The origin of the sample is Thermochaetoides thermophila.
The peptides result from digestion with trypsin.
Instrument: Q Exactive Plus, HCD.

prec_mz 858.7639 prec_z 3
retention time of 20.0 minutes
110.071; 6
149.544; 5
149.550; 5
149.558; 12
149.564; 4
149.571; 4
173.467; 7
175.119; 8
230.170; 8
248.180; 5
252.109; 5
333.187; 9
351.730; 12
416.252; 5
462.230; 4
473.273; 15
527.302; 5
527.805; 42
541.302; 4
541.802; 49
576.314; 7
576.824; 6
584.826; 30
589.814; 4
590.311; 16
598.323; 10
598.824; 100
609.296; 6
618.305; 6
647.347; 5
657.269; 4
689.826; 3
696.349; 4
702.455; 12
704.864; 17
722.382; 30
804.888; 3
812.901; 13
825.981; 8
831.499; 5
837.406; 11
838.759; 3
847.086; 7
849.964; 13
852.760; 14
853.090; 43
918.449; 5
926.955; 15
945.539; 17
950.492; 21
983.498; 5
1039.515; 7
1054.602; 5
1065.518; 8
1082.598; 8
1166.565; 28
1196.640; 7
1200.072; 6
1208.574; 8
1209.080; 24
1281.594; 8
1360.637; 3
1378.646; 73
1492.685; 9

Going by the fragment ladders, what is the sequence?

A neutral mass of 2573.270 Da follows from the precursor at m/z 858.7639 with charge 3+.

y ladder as read from the C-terminus, with water plus a proton (19.018) as the base:
y1 175.119: +156.101 = R
y3 333.187: +158.068 = a mass that would fit A + S, or G + T
y4 462.230: +129.043 = E
y5 609.296: +147.066 = F
y6 722.382: +113.086 = L/I
y7 837.406: +115.024 = D
y8 950.492: +113.086 = L/I
y9 1065.518: +115.026 = D
y10 1166.565: +101.047 = T
y11 1281.594: +115.029 = D
y12 1378.646: +97.052 = P
y13 1492.685: +114.039 = N
Step from the final y ion to the whole peptide (MH+): 1081.59 = an unread stretch

b ladder, starting at 1.007 for a proton, read from the N-terminus:
b2 702.455: +701.448 = a mass that would fit D + K(+229.16), after taking off the terminal +229.16
b3 831.499: +129.044 = E
b4 945.539: +114.040 = N
b5 1082.598: +137.059 = H
b6 1196.640: +114.042 = N

Reading, N- to C-terminus: <gap 701.448>ENHNPDTDLDLFE<gap 158.068>R (unresolved stretches are given as masses). Leu and Ile weigh the same, so both are written L.

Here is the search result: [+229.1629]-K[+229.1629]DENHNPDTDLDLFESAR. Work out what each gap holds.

Gap 701.448 -> [+229.1629]-K[+229.1629]D (701.448)
Gap 158.068 -> SA (158.069)
Calculated mass 2573.276 Da; observed 2573.270 Da.

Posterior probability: 99%
Marked peaks: 110.071 imm H, 175.119 y1, 230.170 whole tag, 252.109 int NH, 333.187 y3, 351.730 b2(2+), 416.252 b3(2+), 462.230 y4, 473.273 b4(2+), 541.802 b5(2+), 589.814 b6-H2O(2+), 590.311 b6-NH3(2+), 598.824 b6(2+), 609.296 y5, 647.347 b7(2+), 657.269 int PDTDLD, 689.826 y12(2+), 696.349 b8-NH3(2+), 702.455 b2, 704.864 b8(2+), 722.382 y6, 812.901 b10(2+), 831.499 b3, 837.406 y7, 852.760 precursor-H2O(3+), 853.090 precursor-NH3(3+), 918.449 b12-NH3(2+), 926.955 b12(2+), 945.539 b4, 950.492 y8, 983.498 b13(2+), 1054.602 a5, 1065.518 y9, 1082.598 b5, 1166.565 y10, 1196.640 b6, 1281.594 y11, 1360.637 y12-H2O, 1378.646 y12, 1492.685 y13